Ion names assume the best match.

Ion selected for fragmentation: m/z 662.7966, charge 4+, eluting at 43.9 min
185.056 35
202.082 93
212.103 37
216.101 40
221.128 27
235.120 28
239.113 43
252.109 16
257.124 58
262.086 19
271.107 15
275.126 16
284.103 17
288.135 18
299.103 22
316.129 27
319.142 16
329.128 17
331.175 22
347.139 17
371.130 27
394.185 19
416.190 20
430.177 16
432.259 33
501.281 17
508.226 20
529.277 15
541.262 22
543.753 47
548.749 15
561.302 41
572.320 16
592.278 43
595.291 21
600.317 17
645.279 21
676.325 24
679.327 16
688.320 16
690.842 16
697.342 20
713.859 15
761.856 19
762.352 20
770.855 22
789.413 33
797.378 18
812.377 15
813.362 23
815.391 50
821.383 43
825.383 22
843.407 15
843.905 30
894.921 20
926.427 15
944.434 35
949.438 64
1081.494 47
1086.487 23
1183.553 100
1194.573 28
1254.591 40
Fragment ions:
- 257.124: y2
- 394.185: y3
- 508.226: y4
- 645.279: y5
- 815.391: y7
- 944.434: y8
- 1081.494: y9
- 1194.573: y10
- 690.842: y12++
- 770.855: y13++
- 821.383: y14++
- 894.921: y15++
- 202.082: b2
- 239.113: y2-H2O
- 797.378: y7-H2O
- 926.427: y8-H2O
- 761.856: y13-H2O++
- 762.352: y13-NH3++
- 812.377: y14-H2O++
- 185.056: b2-NH3
- 329.128: internal C[+57.0215]SV-H2O
- 347.139: internal C[+57.0215]SV
Candidate peptides:
- SNWEAGNTFTC[+57.0215]SVLHEGLHNHHT (confidence 99%)
Mods: carbamidomethylation on C11; Chemical formula: C113H162N36O37S; Bonds covered: 13 of 22; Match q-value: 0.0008; Precursor neutral mass: 2647.157 Da; Cleavage: one end was not made by the enzyme

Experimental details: Protease: trypsin. Peptides were fragmented with HCD and the spectra were recorded on Q Exactive.